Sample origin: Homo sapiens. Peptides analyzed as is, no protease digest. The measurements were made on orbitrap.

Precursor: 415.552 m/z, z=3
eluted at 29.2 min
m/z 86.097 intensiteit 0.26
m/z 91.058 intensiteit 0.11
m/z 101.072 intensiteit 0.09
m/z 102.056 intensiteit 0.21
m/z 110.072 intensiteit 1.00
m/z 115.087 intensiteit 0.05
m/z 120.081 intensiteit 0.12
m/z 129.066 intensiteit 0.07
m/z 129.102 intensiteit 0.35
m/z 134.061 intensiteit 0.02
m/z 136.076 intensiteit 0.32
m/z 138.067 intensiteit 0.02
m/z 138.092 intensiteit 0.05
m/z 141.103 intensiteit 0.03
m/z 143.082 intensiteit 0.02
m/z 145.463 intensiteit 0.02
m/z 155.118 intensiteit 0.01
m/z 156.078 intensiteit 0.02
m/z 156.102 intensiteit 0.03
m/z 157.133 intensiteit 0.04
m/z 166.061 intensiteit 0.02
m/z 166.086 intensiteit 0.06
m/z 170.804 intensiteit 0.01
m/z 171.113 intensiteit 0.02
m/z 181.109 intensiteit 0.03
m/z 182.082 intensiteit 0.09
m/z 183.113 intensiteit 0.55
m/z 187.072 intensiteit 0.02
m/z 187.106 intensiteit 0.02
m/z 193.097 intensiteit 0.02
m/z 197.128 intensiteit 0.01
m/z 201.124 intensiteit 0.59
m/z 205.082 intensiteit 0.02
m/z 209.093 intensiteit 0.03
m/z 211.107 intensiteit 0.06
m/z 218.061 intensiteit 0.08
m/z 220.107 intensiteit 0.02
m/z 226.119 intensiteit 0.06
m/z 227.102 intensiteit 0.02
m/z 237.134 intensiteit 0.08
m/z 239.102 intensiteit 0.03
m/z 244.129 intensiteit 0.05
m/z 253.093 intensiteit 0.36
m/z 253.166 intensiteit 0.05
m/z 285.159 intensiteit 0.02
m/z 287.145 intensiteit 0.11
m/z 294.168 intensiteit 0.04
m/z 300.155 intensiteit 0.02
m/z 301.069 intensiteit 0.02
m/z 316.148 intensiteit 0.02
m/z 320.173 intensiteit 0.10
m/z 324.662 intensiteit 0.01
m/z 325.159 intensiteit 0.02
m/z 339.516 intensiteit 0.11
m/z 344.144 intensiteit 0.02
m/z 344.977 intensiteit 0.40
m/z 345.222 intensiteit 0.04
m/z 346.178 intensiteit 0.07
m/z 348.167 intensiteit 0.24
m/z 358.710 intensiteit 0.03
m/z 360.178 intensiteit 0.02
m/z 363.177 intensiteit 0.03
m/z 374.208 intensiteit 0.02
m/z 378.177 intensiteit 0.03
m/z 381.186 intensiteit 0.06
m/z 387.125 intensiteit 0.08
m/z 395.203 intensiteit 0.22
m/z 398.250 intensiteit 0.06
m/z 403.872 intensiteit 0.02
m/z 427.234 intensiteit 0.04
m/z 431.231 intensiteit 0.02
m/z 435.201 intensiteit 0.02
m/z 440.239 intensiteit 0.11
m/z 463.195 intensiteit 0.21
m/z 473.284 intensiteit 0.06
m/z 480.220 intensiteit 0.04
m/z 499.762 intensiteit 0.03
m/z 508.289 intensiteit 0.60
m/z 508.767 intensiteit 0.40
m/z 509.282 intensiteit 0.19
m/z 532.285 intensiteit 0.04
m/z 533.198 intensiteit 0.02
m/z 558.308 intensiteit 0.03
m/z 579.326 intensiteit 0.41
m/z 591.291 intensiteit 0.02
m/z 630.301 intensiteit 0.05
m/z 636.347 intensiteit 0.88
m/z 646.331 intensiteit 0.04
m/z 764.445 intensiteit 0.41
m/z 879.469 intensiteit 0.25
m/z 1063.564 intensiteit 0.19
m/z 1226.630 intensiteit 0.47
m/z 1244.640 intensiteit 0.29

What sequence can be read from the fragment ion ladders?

A neutral mass of 1243.634 Da follows from the precursor at m/z 415.552 with charge 3+.

y ions in order from the C-terminus, measured from water plus a proton (19.018):
y1 182.082: +163.064 = Y
y2 239.102: +57.020 = G
y3 395.203: +156.101 = R
y4 508.289: +113.086 = L/I
y5 579.326: +71.037 = A
y6 636.347: +57.021 = G
y7 764.445: +128.098 = K
y8 879.469: +115.024 = D
Delta mass, final y ion to intact peptide (MH+): 365.17 = residues left unassigned

Partial sequence: <gap 365.17>DKGALRGY. L stands for leucine or isoleucine, which have the same mass.

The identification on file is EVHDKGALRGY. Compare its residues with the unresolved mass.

365.17 = EVH (calculated 365.170)
The peptide's calculated mass is 1243.631 Da.

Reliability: 0.99
Marked peaks:
86.097	imm L/I
101.072	int GA-CO
102.056	a1
110.072	imm H
129.066	int GA
136.076	imm Y
182.082	y1
201.124	a2
211.107	b2-H2O
237.134	int VH
239.102	y2
244.129	int DK
253.093	int HD
324.662	b6-H2O²⁺
339.516	y9³⁺
348.167	b3-H2O
360.178	b7-H2O²⁺
374.208	y7-NH3²⁺
378.177	y3-NH3
381.186	int HDK
395.203	y3
398.250	int GALR
431.231	y8-H2O²⁺
440.239	y8²⁺
463.195	b4-H2O
499.762	y9-H2O²⁺
508.289	y4
508.767	y9²⁺
532.285	b10²⁺
558.308	y10²⁺
579.326	y5
591.291	b5-H2O
636.347	y6
764.445	y7
879.469	y8
1063.564	b10
1244.640	precursor